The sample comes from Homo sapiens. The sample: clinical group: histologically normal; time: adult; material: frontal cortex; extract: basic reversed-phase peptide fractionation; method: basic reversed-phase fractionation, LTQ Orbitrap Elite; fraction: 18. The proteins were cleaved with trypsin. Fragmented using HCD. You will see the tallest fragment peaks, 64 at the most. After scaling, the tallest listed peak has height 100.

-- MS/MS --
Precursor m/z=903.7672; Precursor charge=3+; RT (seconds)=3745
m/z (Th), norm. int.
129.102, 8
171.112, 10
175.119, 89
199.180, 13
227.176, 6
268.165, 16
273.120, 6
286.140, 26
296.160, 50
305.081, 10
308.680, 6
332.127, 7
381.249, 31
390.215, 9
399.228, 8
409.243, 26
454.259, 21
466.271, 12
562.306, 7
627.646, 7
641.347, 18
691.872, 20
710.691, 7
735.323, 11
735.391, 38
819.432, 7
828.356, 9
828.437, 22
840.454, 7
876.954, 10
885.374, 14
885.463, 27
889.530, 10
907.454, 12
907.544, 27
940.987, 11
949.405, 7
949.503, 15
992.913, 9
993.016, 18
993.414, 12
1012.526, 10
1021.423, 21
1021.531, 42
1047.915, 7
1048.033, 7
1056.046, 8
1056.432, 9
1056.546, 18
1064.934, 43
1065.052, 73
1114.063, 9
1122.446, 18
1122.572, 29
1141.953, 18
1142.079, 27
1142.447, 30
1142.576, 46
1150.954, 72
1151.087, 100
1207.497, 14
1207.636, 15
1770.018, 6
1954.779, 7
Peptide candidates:
1. (-17.03)-QALLGDSGSQNWSTGTTDKYGRLDR: 90%
Mods: cyclisation to pyroglutamate on the N-terminus
Theoretical neutral mass: 2708.2790 Da
Explained intensity: 21%
Source protein: Syntaxin-6 (STX6, O43752)
Location: 121-145
Taxon: Homo sapiens
Stretches of unproven order: Q1-L3, D6-T16, T17-D18, G21-D24
Fragment annotation: y1 at 175.12, a3 at 268.17, y2-17 at 273.12, b3 at 296.16, y5^2 at 308.68, a4 at 381.25, y6^2 at 390.22, b4 at 409.24, y7^2 at 454.26, b5 at 466.27, y9^2 at 562.31